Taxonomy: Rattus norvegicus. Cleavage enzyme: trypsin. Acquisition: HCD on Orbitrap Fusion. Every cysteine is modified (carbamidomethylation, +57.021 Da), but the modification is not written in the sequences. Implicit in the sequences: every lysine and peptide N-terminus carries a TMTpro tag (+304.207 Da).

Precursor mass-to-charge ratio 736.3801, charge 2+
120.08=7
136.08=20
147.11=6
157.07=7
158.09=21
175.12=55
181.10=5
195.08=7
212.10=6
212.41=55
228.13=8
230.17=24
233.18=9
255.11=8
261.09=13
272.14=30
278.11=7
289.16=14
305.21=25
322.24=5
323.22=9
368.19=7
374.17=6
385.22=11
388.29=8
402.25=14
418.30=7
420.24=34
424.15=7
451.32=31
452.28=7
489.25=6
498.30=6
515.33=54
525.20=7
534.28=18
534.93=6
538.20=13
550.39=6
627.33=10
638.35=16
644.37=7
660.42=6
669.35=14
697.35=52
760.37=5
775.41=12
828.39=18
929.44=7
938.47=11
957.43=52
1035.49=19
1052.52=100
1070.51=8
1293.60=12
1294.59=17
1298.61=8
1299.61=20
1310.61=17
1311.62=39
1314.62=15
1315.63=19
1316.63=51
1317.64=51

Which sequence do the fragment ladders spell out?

At charge 2+, a precursor m/z of 736.3801 gives a neutral mass of 1470.746 Da.

y ions read from the C-terminal end; the starting point is water plus a proton (19.018):
y1 175.12: +156.10 = R
y2 289.16: +114.04 = N
y3 402.25: +113.09 = L/I
y4 515.33: +113.08 = L/I
y5 644.37: +129.04 = E
y6 775.41: +131.04 = M
y7 938.47: +163.06 = Y
y8 1052.52: +114.05 = N
From the last y ion to the whole peptide (MH+): 419.23 = D with the terminal +304.21

The b series goes from the N-terminus, and its starting value is a proton (1.007):
b1 420.24: +419.23 = D with the terminal +304.21
b2 534.28: +114.04 = N
b3 697.35: +163.07 = Y
b4 828.39: +131.04 = M
b5 957.43: +129.04 = E
b6 1070.51: +113.08 = L/I
Gap between the last b ion and the whole peptide (MH+, less water): 383.23 = an unresolved gap

The peptide matched here is DNYMEILNR; its mass is calculated as 1470.746 Da. Telling L from I takes more than these masses.

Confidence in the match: high
Peak assignments: 175.12 [y1], 289.16 [y2], 402.25 [y3], 515.33 [y4], 644.37 [y5], 775.41 [y6], 938.47 [y7], 1052.52 [y8], 420.24 [b1], 534.28 [b2], 697.35 [b3], 828.39 [b4], 957.43 [b5], 1070.51 [b6], 158.09 [y1-NH3], 272.14 [y2-NH3], 385.22 [y3-NH3], 498.30 [y4-NH3], 1035.49 [y8-NH3], 669.35 [a3], 929.44 [a5], 228.13 [LN internal], 261.09 [ME internal], 278.11 [NY internal], 374.17 [MEI internal], 424.15 [YME internal], 538.20 [NYME internal], 136.08 [immonium Y], 305.21 [intact tag]